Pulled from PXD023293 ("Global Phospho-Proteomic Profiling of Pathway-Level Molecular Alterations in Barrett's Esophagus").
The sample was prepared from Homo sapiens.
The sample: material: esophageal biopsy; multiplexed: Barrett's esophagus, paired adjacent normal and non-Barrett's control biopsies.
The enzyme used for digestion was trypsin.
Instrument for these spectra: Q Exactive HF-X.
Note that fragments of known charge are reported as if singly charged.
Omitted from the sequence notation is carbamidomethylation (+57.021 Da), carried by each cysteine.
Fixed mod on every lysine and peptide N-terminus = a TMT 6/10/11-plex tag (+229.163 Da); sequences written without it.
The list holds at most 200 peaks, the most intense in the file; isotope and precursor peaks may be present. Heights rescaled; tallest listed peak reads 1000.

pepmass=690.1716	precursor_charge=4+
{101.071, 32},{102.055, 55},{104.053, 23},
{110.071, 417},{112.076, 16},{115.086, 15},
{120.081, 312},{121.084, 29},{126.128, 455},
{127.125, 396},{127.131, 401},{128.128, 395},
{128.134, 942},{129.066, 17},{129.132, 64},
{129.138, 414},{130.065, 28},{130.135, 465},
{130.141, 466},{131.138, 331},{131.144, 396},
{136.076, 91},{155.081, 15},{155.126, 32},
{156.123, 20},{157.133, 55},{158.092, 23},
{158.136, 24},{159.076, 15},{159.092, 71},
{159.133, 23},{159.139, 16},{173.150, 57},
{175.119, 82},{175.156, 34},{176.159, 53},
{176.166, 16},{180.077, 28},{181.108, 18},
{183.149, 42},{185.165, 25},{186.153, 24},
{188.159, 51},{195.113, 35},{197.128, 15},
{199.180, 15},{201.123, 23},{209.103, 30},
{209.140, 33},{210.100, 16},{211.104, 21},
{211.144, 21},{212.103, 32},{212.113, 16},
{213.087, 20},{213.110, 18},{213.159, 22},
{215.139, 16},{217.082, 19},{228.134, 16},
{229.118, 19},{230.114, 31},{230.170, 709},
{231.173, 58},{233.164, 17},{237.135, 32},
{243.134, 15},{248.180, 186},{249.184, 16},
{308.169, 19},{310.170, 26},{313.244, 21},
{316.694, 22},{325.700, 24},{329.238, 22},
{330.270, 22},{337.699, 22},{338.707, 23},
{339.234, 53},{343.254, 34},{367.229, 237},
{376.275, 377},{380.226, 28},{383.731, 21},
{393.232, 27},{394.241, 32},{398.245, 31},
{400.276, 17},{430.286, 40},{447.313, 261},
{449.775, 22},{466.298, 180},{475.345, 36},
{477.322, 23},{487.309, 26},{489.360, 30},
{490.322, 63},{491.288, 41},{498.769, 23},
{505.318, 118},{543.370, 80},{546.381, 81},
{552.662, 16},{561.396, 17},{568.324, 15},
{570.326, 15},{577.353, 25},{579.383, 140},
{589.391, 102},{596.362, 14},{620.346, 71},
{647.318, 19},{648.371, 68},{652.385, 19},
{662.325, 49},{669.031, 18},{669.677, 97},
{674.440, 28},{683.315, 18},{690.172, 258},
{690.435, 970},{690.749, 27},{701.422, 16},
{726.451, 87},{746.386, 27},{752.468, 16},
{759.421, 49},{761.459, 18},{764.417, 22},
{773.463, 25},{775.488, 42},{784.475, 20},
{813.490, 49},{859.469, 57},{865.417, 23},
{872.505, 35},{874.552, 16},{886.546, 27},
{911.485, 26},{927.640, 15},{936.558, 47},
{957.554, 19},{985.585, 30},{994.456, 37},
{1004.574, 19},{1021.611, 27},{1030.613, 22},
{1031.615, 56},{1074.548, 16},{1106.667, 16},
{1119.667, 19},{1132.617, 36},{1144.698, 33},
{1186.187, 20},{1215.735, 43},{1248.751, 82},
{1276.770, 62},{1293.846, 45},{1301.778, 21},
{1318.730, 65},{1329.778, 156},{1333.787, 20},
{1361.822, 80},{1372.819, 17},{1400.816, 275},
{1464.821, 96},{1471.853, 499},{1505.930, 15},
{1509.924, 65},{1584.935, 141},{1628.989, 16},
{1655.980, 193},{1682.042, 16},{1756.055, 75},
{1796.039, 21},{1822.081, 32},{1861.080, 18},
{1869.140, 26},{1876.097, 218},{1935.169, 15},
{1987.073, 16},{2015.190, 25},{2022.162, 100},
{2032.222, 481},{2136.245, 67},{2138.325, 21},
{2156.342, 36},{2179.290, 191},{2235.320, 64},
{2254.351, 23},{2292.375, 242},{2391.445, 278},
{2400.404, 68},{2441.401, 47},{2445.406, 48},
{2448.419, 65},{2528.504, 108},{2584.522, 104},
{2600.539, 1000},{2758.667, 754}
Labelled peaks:
* 376.275 = y1 +K
* 505.318 = y2 +E
* 620.346 = y3 +D
* 1248.751 = y8
* 1464.821 = y10 +SE
* 1822.081 = y11 +K
* 1935.169 = y12 +L
* 2032.222 = y13 +P
* 2179.290 = y14 +F
* 2292.375 = y15 +L
* 2391.445 = y16 +V
* 367.229 = b1 +H
* 466.298 = b2 +V
* 579.383 = b3 +L
* 726.451 = b4 +F
* 1293.846 = b7 +PLK
* 1509.924 = b9 +SE
* 1756.055 = b11 +FV
* 1869.140 = b12 +I
* 2138.325 = b14 +LR
* 487.309 = y2-H2O
* 759.421 = y4-NH3
* 872.505 = y5-NH3
* 985.585 = y6-NH3
* 2015.190 = y13-NH3
* 339.234 = a1
* 690.172 = p++++
* 784.475 = int(PLKSE)
* 102.055 = imm. E
* 110.071 = imm. H
* 120.081 = imm. F
* 230.170 = whole tag
* 126.128 = tag reporter
* 127.125 = tag reporter
* 127.131 = tag reporter
* 128.128 = tag reporter
* 128.134 = tag reporter
* 129.132 = tag reporter
* 129.138 = tag reporter
* 130.135 = tag reporter
* 130.141 = tag reporter
* 131.138 = tag reporter
* 131.144 = tag reporter
* 121.084 = imm. F 13C
* 231.173 = whole tag 13C
Best candidate: HVLFPLKSEFVILRDEK
Posterior probability: 0.99
Calculated monoisotopic mass: 2756.6561 Da; Precursor error: +0.4 ppm; Backbone bonds with an ion: 13 of 16; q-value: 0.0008; Protein: Tyrosine--tRNA ligase, cytoplasmic (YARS1, P54577); Position in protein: 266-282; Organism: Homo sapiens; Measured neutral mass: 2756.657 Da; Order taken from the database: S8-E9, F10-V11, L13-R14